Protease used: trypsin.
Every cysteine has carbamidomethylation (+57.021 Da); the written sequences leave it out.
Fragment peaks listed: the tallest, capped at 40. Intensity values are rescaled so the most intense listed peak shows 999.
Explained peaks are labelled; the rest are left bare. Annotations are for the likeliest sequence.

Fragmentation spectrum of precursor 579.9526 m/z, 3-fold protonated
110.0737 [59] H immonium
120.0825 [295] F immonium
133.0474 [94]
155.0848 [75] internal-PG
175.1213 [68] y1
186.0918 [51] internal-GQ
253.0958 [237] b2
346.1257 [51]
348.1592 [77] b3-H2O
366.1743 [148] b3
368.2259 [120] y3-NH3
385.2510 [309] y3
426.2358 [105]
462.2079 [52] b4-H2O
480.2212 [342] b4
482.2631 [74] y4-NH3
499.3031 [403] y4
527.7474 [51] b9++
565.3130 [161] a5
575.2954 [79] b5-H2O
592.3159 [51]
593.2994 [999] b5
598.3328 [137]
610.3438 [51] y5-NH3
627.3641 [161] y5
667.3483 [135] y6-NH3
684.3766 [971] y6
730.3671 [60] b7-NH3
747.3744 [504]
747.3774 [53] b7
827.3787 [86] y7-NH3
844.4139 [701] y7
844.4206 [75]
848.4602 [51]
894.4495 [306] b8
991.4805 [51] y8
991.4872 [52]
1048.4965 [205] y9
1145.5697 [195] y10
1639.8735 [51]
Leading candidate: DHINLPGFCGQNPLR
Reliability: very high, 98%
Chemical formula: C75H116N24O22S; Explained intensity: 85%; Bonds covered: 12 of 14; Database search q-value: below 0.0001; Neutral mass: 1736.836 Da